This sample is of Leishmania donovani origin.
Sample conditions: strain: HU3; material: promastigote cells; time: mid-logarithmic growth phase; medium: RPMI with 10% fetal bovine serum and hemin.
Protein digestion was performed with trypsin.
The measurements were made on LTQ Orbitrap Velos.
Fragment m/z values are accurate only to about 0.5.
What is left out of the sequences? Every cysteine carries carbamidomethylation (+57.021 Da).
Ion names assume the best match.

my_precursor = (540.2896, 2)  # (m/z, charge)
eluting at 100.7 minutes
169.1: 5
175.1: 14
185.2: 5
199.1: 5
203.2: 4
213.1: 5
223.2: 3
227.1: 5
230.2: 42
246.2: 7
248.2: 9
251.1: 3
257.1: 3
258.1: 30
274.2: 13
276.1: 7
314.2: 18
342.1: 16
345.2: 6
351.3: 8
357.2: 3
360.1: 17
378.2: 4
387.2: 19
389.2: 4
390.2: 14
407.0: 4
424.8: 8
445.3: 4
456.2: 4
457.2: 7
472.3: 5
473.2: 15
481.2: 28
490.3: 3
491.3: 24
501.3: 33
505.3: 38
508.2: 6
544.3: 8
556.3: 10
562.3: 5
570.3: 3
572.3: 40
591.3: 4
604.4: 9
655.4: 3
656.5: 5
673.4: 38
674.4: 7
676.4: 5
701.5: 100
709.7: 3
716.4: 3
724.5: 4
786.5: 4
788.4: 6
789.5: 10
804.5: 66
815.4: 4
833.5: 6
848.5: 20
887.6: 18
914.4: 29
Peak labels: 175.1 (y1+ +R), 274.2 (y2+ +V), 387.2 (y3+ +L), 501.3 (y4+ +N), 572.3 (y5+ +A), 673.4 (y6+ +T), 804.5 (y7+ +M), 276.1 (b2+ +QF), 508.2 (b4+ +MT), 257.1 (y2-NH3+), 655.4 (y6-H2O+), 656.5 (y6-NH3+), 786.5 (y7-H2O+), 258.1 (b2-H2O+), 389.2 (b3-H2O+), 390.2 (b3-NH3+), 491.3 (b4-NH3+), 562.3 (b5-NH3+), 676.4 (b6-NH3+), 788.4 (b7-H2O+), 248.2 (a2+), 674.4 (y6+ 13C)
Candidate: QFMTANLVR
ID confidence: 99%
Also possible: none close
PTMs: none | Chemical formula: C47H78N14O13S | Mass error: +4.9 ppm | Bond coverage: 7 of 8 | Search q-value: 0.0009 | Neutral mass: 1078.565 Da | Order taken from the database: Q1-F2